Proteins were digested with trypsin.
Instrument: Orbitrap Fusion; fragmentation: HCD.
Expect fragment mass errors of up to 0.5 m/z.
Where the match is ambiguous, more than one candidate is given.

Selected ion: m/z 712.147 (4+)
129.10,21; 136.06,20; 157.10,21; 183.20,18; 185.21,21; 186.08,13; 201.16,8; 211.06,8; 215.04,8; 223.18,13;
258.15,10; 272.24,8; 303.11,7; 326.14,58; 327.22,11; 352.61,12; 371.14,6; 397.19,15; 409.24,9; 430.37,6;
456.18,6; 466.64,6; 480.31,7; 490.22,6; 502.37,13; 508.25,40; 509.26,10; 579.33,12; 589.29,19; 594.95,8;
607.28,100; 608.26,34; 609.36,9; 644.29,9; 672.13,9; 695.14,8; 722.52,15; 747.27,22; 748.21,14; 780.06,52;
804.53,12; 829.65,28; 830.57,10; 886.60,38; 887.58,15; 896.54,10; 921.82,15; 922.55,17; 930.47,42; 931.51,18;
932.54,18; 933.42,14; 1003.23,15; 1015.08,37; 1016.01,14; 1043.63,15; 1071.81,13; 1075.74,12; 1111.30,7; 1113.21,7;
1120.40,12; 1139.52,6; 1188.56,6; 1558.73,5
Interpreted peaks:
y1-H2O+	129.10
a2+	211.06
y2-NH3+	258.15
b7++	352.61
y3-NH3+	371.14
b4+ or b8++	409.24
b9++	466.64
a5+	480.31
b5-H2O+	490.22
b10++	502.37
b5+	508.25
b5+ 13C	509.26
a6+ or y9++	579.33
b6-H2O+	589.29
b12++	594.95
b6+	607.28
b6+ 13C	608.26
b13++	644.29
y11++	672.13
y20+++	747.27
y13++	780.06
y14++	829.65
y15++	886.60
y16++	921.82
y7+	930.47
y7+ 13C	931.51
y18++	1015.08
y8+	1043.63
y19++	1071.81
y20-H2O++	1111.30
y20++	1120.40
b12+	1188.56
y13+	1558.73
Best candidate: HTGLVVPLDAANVDTDAIIPK(me3)QFLQK 0.80